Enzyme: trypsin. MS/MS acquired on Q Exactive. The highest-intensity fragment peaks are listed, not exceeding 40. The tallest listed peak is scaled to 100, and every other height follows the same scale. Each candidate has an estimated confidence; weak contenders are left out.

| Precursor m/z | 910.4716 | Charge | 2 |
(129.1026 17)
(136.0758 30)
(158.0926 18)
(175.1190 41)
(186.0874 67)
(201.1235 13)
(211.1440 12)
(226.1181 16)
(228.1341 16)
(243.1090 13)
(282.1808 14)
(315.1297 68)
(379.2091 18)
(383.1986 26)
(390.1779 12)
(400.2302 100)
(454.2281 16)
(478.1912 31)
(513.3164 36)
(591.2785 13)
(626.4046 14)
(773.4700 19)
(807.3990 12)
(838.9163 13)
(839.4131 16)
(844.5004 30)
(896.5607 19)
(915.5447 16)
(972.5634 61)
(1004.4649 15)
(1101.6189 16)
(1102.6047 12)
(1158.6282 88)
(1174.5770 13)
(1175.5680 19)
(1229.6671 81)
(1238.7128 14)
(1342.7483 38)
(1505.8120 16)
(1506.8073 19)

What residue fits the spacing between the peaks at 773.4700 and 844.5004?
The distance between the peaks is 71.0304, which fits the residue mass of alanine (A), 71.0371.

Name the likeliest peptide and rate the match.
NAEYLAGEGAAFLLPQR
Probability correct: 0.99

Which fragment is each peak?
400.2302 y3, 1158.6282 y11, 1229.6671 y12, 315.1297 b3, 186.0874 b2, 972.5634 y9, 175.1190 y1, 1342.7483 y13, 513.3164 y4, 478.1912 b4, 844.5004 y7, 136.0758 imm. Y, 773.4700 y6, 1506.8073 y14 M+1, 158.0926 a2, 1505.8120 y14, 226.1181 int PQ, 915.5447 y8, 626.4046 y5, 591.2785 b5, 211.1440 int LP

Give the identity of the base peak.
The ion y3 accounts for m/z 400.2302: the last 3 residues (PQR), charge 1+.

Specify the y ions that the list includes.
y1, y3, y4, y5, y6, y7, y8, y9, y11, y12, y13 and y14.